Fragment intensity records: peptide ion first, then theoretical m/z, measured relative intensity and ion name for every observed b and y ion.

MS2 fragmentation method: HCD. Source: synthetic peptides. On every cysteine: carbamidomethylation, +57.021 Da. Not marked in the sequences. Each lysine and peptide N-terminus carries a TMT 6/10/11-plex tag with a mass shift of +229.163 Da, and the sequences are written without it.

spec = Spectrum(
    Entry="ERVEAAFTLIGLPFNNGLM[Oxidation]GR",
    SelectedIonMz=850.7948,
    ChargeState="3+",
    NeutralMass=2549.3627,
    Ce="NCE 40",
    mz=np.array([175.119,232.140,258.161,359.213,372.216,379.176,407.735,443.253,511.248,515.314,516.787,549.281,567.311,623.853,663.324,680.395,708.906,743.425,777.367,814.462,885.499,924.436,1021.488,1032.568,1133.615,1191.594,1246.699,1304.678,1359.783,1416.805,1529.889]),
    intensity=np.array([9,9,3,3,11,2,6,18,6,5,39,5,100,64,5,12,27,9,11,5,17,11,20,15,38,8,27,2,3,17,2]),
    ann=["y1","y2","b2^2","b1","b4^2","y3","b5^2","b6^2","y9^2","b2","b7^2","y5","b8^2","b9^2","y6","b10^2","b11^2","b4","y7","b5","b6","y8","y9","b7","b8","y11","b9","y12","b10","b11","b12"]
)

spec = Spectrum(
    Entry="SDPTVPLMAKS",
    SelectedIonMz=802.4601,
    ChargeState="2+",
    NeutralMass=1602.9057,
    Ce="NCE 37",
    mz=np.array([317.202,432.229,463.308,529.282,534.345,630.330,665.385,729.398,749.939,778.469,875.522,939.535,974.591,1070.575,1075.638,1141.612,1172.691,1287.718]),
    intensity=np.array([9,100,11,3,14,23,14,34,10,4,87,6,8,5,3,4,45,4]),
    ann=["b1","b2","y2","b3","y3","b4","y4","b5","b10^2","y5","y6","b7","y7","b8","y8","b9","y9","y10"]
)

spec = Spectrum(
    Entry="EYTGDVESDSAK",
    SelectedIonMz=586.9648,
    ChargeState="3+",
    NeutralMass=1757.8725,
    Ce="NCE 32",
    mz=np.array([376.276,447.313,522.276,534.345,623.324,649.372,736.404,795.372,865.446,894.441,1023.483]),
    intensity=np.array([75,59,33,76,9,47,100,65,49,21,10]),
    ann=["y1","y2","b2","y3","b3","y4","y5","b5","y6","b6","b7"]
)

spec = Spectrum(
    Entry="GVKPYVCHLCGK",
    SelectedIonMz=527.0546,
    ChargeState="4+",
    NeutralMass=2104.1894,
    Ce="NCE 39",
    mz=np.array([287.192,297.168,372.263,376.276,386.260,420.789,422.239,433.297,467.269,502.321,551.855,558.307,593.328,631.870,681.847,700.400,706.412,743.518,843.471,1102.703,1262.733]),
    intensity=np.array([2,6,33,15,5,4,7,46,7,56,70,2,100,90,3,12,32,3,3,3,2]),
    ann=["b1","y3^2","b3^2","y1","b2","b4^2","y5^2","y2","b8^3","b5^2","b6^2","b10^3","y3","b7^2","y9^2","b8^2","y4","b3","y5","b6","b7"]
)

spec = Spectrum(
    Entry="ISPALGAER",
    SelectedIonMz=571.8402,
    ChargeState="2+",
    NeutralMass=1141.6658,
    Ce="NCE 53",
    mz=np.array([175.119,273.156,304.162,343.254,375.199,430.286,432.220,527.339,545.304,598.376,616.341,711.460,713.394,768.482,800.426]),
    intensity=np.array([100,8,6,43,4,42,8,4,4,28,2,3,5,4,3]),
    ann=["y1","y5^2","y2","b1","y3","b2","y4","b3","y5","b4","y6","b5","y7","b6","y8"]
)

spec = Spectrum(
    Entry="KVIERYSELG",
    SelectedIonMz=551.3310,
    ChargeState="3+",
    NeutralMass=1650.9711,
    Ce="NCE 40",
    mz=np.array([189.123,294.218,343.752,400.294,464.815,667.913,732.435,853.405,966.489,1065.557]),
    intensity=np.array([74,89,89,89,100,16,74,32,37,63]),
    ann=["y2","b1^2","b2^2","b3^2","b4^2","b7^2","b8^2","y7","y8","y9"]
)

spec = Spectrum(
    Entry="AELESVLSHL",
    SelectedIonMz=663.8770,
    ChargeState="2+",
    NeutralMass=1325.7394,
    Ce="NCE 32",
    mz=np.array([269.161,301.207,356.193,430.250,469.277,543.334,568.345,598.330,672.377,759.409,858.477,971.561,1058.593]),
    intensity=np.array([100,5,56,12,13,6,2,23,19,29,42,38,43]),
    ann=["y2","b1","y3","b2","y4","b3","y5","b9^2","b4","b5","b6","b7","b8"]
)